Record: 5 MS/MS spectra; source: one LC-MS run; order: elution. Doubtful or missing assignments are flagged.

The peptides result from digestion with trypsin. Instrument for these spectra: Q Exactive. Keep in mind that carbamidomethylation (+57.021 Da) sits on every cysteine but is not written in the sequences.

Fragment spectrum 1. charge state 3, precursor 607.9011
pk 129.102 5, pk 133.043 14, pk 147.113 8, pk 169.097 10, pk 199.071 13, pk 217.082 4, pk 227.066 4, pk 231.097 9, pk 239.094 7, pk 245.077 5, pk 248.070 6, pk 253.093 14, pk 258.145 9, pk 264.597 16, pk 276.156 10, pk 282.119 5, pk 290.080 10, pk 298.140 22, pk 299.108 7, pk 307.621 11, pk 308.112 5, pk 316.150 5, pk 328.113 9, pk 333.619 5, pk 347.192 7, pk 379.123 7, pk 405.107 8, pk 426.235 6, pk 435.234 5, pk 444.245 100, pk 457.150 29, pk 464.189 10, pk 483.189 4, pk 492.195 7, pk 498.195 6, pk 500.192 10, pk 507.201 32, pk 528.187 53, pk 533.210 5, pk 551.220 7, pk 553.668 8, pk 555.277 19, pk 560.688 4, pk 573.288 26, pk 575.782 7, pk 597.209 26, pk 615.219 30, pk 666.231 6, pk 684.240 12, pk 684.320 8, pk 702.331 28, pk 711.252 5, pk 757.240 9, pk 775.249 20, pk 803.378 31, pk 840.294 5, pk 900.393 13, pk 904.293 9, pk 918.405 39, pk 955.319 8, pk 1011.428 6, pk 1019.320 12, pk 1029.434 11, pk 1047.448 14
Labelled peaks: y_1-H2O (129.102); imm C(cam) (133.043); y_1 (147.113); int PA (169.097); int DT-H2O (199.071); int DT (217.082); int ED-H2O (227.066); int TE (231.097); int ED (245.077); int SC (248.070); b_2 (253.093); y_2-H2O (258.145); b_5²⁺ (264.597); y_2 (276.156); int CE (290.080); int EPA (298.140); b_6-H2O²⁺ (299.108); b_6²⁺ (308.112); y_3 (347.192); b_7-H2O²⁺ (379.123); int CED (405.107); y_4-H2O (426.235); y_4 (444.245); b_4 (457.150); b_5-CH4SO (464.189); a_5 (500.192); b_5 (528.187); b_6-CH4SO (551.220); y_5-H2O (555.277); b_10²⁺ (560.688); y_5 (573.288); b_6-H2O (597.209); b_6 (615.219); y_6-H2O (684.320); y_6 (702.331); b_7-CH4SO (711.252); b_7-H2O (757.240); b_7 (775.249); y_7 (803.378); b_8-CH4SO (840.294); y_8-H2O (900.393); b_8 (904.293); y_8 (918.405); b_9-CH4SO (955.319); b_9 (1019.320); y_9-H2O (1029.434); y_9 (1047.448)
Rank 1: HDM[Oxidation]GASCEDTEEPAEK [99%]

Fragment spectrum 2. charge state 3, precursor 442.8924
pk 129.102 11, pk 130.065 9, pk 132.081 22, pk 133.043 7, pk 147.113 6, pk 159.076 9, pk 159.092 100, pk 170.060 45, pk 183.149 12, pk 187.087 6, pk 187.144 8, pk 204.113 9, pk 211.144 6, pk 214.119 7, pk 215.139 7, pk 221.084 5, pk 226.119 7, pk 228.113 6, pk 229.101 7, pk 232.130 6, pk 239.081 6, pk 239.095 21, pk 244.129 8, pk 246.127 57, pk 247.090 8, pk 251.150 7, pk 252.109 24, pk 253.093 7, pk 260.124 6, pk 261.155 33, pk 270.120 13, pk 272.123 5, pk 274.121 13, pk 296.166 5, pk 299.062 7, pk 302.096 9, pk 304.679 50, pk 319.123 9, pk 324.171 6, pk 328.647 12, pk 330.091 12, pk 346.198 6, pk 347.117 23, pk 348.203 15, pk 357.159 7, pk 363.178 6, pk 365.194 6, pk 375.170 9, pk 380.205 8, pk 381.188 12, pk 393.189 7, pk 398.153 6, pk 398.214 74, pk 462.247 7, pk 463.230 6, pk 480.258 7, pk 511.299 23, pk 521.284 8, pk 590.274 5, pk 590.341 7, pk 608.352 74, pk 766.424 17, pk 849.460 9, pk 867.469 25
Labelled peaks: y_1-H2O (129.102); imm C(cam) (133.043); y_1 (147.113); int TG (159.076); imm W (159.092); int PI-CO (183.149); int IT-CO (187.144); int PI (211.144); int IT (215.139); y_2-NH3 (244.129); int CI-CO (246.127); int IH (251.150); int HN (252.109); int TGT (260.124); y_2 (261.155); int CI (274.121); y_5-NH3²⁺ (296.166); y_5²⁺ (304.679); a_2 (319.123); y_6-H2O²⁺ (346.198); b_2 (347.117); int PIH (348.203); int CIT-H2O (357.159); int IHN (365.194); int CIT (375.170); y_3-H2O (380.205); y_3-NH3 (381.188); y_3 (398.214); int PIHN (462.247); y_4 (511.299); y_5 (608.352); y_7 (766.424); y_8-H2O (849.460); y_8 (867.469)
Rank 1: WCITGTPIHNK [99%]

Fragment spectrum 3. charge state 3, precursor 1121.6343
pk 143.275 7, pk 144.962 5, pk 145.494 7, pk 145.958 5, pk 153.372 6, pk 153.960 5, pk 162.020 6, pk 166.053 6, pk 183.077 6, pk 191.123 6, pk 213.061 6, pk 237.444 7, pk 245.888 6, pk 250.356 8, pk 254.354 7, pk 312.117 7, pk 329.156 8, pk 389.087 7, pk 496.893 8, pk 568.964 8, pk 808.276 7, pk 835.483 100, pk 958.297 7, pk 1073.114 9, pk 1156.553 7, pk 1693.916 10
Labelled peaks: y_17 (1693.916)
Rank 1: VSIALIPILTALDYSVAKLSGRGLGYTGGTIDK [45%]

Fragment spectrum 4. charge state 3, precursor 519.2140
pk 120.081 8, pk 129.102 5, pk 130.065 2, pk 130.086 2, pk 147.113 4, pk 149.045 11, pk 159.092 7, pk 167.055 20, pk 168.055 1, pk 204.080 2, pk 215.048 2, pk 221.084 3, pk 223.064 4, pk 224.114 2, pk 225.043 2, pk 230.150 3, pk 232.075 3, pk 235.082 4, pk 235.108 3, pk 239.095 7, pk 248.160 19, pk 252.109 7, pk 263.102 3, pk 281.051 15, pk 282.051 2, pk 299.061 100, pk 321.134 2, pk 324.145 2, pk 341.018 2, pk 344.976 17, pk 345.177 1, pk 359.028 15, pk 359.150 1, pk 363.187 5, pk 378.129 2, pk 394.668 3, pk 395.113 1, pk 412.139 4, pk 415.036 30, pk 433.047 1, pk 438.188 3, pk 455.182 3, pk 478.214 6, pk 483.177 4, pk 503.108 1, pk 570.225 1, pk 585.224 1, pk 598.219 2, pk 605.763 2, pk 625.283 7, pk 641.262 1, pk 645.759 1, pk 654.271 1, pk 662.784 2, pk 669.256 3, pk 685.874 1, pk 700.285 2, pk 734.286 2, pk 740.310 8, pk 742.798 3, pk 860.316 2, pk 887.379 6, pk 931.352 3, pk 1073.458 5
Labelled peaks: imm F (120.081); y_1-H2O (129.102); y_1-NH3 (130.086); y_1 (147.113); imm W (159.092); a_2 (204.080); y_2-H2O (230.150); b_2 (232.075); y_2 (248.160); y_3-H2O (345.177); y_3 (363.187); int DFD (378.129); int CNH (412.139); int NHW (438.188); a_4 (455.182); y_4 (478.214); b_4 (483.177); int CNHW (598.219); y_9²⁺ (605.763); y_5 (625.283); a_5 (641.262); y_10-NH3²⁺ (654.271); y_10²⁺ (662.784); b_5 (669.256); y_11-NH3²⁺ (734.286); y_6 (740.310); y_11²⁺ (742.798); y_7 (887.379); b_7 (931.352); y_8 (1073.458)
Rank 1: ACNHWFDFDDTK [99%]

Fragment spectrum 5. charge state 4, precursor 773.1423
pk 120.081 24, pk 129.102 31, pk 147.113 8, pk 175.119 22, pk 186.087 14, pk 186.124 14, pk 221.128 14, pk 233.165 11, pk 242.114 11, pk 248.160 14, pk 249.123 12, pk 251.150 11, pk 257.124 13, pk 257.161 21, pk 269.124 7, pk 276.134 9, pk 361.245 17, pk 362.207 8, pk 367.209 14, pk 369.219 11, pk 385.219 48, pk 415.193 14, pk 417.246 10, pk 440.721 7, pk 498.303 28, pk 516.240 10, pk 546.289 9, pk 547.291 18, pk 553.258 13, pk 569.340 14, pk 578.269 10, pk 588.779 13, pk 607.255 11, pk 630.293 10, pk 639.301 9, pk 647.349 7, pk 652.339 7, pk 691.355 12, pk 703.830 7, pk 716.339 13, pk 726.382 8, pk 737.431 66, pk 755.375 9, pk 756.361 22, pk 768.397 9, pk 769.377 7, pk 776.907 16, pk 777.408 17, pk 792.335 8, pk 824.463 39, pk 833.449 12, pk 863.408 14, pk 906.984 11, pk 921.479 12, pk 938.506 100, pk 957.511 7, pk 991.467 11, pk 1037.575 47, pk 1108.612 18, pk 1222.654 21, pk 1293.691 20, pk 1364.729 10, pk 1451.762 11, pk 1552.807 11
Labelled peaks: b_3-H2O²⁺ (120.081); y_1-H2O (129.102); y_1 (147.113); int NA (186.087); int GK (186.124); int TF-CO (221.128); y_2 (248.160); int TF (249.123); int HL (251.150); int AAN (257.124); b_3 (257.161); int FQ (276.134); y_3 (361.245); int TFL (362.207); b_4-H2O (367.209); y_7²⁺ (369.219); b_4 (385.219); int QNAT (415.193); y_4 (498.303); b_10²⁺ (553.258); y_5 (569.340); b_11²⁺ (588.779); int PSM[Oxidation]FQ (607.255); b_12-H2O²⁺ (630.293); b_12²⁺ (639.301); y_13²⁺ (647.349); b_7-CH4SO (652.339); b_13-H2O²⁺ (703.830); b_7 (716.339); y_15²⁺ (726.382); y_7 (737.431); y_16-NH3²⁺ (768.397); b_14²⁺ (769.377); y_16²⁺ (776.907); y_16²⁺+i (777.408); y_8 (824.463); y_17²⁺ (833.449); b_8 (863.408); y_18²⁺ (906.984); y_9-NH3 (921.479); y_9 (938.506); y_19²⁺ (957.511); b_9 (991.467); y_10 (1037.575); y_11 (1108.612); y_12 (1222.654); y_13 (1293.691); y_14 (1364.729); y_15 (1451.762); y_16 (1552.807)
Rank 1: AGKQPSM[Oxidation]FQNATFLTSAANAVNSPAAHLTK [99%]